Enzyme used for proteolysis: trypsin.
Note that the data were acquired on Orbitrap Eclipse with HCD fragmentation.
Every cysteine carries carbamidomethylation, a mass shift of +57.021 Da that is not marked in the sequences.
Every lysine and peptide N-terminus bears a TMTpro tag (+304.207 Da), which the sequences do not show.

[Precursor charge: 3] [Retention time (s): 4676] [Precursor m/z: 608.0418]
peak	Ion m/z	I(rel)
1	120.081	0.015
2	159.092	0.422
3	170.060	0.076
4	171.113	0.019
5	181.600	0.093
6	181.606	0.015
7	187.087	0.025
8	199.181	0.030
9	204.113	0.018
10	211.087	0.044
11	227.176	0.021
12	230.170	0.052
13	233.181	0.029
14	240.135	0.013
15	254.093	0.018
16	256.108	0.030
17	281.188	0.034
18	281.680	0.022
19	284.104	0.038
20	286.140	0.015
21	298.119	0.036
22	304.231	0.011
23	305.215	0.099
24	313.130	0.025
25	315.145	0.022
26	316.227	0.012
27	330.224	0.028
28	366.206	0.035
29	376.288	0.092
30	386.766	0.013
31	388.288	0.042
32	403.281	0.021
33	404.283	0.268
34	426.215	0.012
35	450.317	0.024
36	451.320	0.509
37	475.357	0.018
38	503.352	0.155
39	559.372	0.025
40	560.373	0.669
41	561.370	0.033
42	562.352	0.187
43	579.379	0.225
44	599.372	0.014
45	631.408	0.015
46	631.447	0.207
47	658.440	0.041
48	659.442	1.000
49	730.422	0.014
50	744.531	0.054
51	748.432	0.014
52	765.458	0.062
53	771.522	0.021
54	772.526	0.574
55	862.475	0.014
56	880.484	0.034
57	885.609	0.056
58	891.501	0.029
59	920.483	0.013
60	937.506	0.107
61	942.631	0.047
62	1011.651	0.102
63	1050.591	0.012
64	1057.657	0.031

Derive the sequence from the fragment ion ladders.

Precursor: m/z 608.0418; charge: 3+; neutral mass: 1821.104 Da.

The y ions, taken from the C-terminus, build up from water plus a proton (19.018):
y1 451.320: +432.302 = K(+304.21)
y2 579.379: +128.059 = Q
y3 765.458: +186.079 = W
y4 880.484: +115.026 = maybe D
y5 937.506: +57.022 = G
y6 1050.591: +113.085 = L/I
MH+ - last y ion: 771.52 = an unresolved gap

b series, read from the N-terminus, starting from a proton (1.007):
b1 404.283: +403.276 = V with the terminal +304.21
b2 503.352: +99.069 = V
b3 560.373: +57.021 = G
b4 659.442: +99.069 = V
b5 772.526: +113.084 = L/I
b6 885.609: +113.083 = L/I
b7 942.631: +57.022 = G
b8 1057.657: +115.026 = maybe D
Gap from the last b ion to MH+ - H2O: 746.44 = an unresolved gap

Combined: VVGVLLG{115.026}WQK. These steps give only the mass of each gap. Each L may be isoleucine.

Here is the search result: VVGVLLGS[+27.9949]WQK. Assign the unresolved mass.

- S[+27.9949]: calculated 115.027, observed 115.026
The peptide's calculated mass is 1821.101 Da.

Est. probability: 90%
Annotated peaks: 159.092 (immonium W), 171.113 (int(LG)), 199.181 (int(LL-CO)), 227.176 (int(LL)), 281.680 (y2-NH3^2), 286.140 (int(LGS[+27.9949])), 305.215 (intact tag), 315.145 (int(WQ)), 376.288 (a1), 404.283 (b1), 451.320 (y1), 475.357 (a2), 503.352 (b2), 560.373 (b3), 561.370 (y2-H2O), 562.352 (y2-NH3), 579.379 (y2), 631.447 (a4), 659.442 (b4), 744.531 (a5), 748.432 (y3-NH3), 765.458 (y3), 772.526 (b5), 862.475 (y4-H2O), 880.484 (y4), 885.609 (b6), 920.483 (y5-NH3), 937.506 (y5), 942.631 (b7), 1050.591 (y6), 1057.657 (b8)